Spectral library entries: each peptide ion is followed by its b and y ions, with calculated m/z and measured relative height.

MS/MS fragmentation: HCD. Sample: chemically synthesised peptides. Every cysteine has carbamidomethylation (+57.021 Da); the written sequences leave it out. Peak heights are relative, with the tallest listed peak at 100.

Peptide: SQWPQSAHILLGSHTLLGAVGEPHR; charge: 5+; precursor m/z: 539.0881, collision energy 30
175.119	19	y1
205.119	25	y3(2+)
216.098	82	b2
298.151	9	y5(2+)
312.178	9	y2
347.685	11	y6(2+)
402.177	9	b3
409.231	85	y3
468.257	2	y9(2+)
515.283	2	y15(3+)
538.273	11	y4
575.322	2	y11(2+)
595.295	100	y5
643.852	2	y12(2+)
694.363	26	y6
715.879	9	y14(2+)
764.085	15	y22(3+)
765.400	10	y7
771.894	2	b14(2+)
772.421	9	y15(2+)
822.418	47	b15(2+)
822.422	47	y8
828.963	10	y16(2+)
935.502	22	b17(2+)
935.506	22	y9
1048.590	7	y10
1149.637	2	y11

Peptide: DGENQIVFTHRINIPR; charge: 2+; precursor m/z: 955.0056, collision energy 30
173.056	1	b2
175.119	6	y1
272.172	16	y2
302.098	3	b3
385.256	3	y3
416.141	4	b4
499.299	4	y4
503.799	1	y8(2+)
544.200	9	b5
577.333	2	y9(2+)
612.383	5	y5
626.867	2	y10(2+)
649.318	1	b11(2+)
657.284	4	b6
683.409	2	y11(2+)
705.860	1	b12(2+)
747.439	3	y12(2+)
756.352	2	b7
762.881	5	b13(2+)
768.484	1	y6
804.460	18	y13(2+)
819.423	4	b14(2+)
868.981	1	y14(2+)
897.492	100	y15(2+)
1006.590	1	y8
1153.659	1	y9
1252.727	1	y10
1297.628	1	b11
1410.712	1	b12
1524.755	1	b13
1637.839	2	b14

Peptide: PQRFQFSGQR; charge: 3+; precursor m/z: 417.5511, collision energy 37
175.119	74	y1
191.614	12	b3(2+)
224.119	1	y4(2+)
226.119	21	b2
265.148	6	b4(2+)
303.178	7	y2
329.177	12	b5(2+)
360.199	47	y3
382.220	22	b3
402.711	1	b6(2+)
435.217	1	y7(2+)
447.231	100	y4
474.738	1	b8(2+)
513.267	24	y8(2+)
529.288	13	b4
538.767	2	b9(2+)
577.297	93	y9(2+)
594.299	58	y5
657.347	15	b5
722.358	16	y6
804.415	1	b6
869.426	27	y7
948.469	1	b8

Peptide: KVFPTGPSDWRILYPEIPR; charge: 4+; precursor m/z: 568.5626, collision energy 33
175.119	53	y1
228.171	9	b2
272.172	26	y2
306.179	87	y5(2+)
375.239	23	b3
385.256	37	y3
387.711	4	y6(2+)
472.292	6	b4
514.298	38	y4
547.963	11	y13(3+)
554.300	30	b14(3+)
573.340	18	b5
611.351	100	y5
630.361	21	b6
636.330	18	b11(2+)
671.885	49	y10(2+)
692.872	22	b12(2+)
727.414	5	b7
729.399	15	y11(2+)
749.414	31	b13(2+)
772.915	30	y12(2+)
774.414	16	y6
821.441	21	y13(2+)
830.946	11	b14(2+)
849.952	18	y14(2+)
887.499	4	y7
900.476	5	y15(2+)
929.473	5	b9

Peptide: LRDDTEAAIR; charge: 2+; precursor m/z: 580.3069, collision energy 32
175.119	100	y1
270.192	15	b2
288.203	14	y2
359.240	9	y3
365.672	3	b6(2+)
385.219	13	b3
401.190	10	b7(2+)
430.277	34	y4
436.709	4	b8(2+)
500.246	55	b4
523.765	9	y9(2+)
559.320	9	y5
601.294	3	b5
660.367	62	y6
730.337	28	b6
775.394	22	y7
801.374	22	b7
872.411	67	b8
890.421	60	y8
985.495	31	b9

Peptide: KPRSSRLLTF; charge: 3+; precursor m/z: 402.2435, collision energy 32
166.086	26	y1
267.134	6	y2
356.714	8	b6(2+)
413.256	4	b7(2+)
469.798	6	b8(2+)
520.322	7	b9(2+)
538.814	100	y9(2+)
823.467	5	y7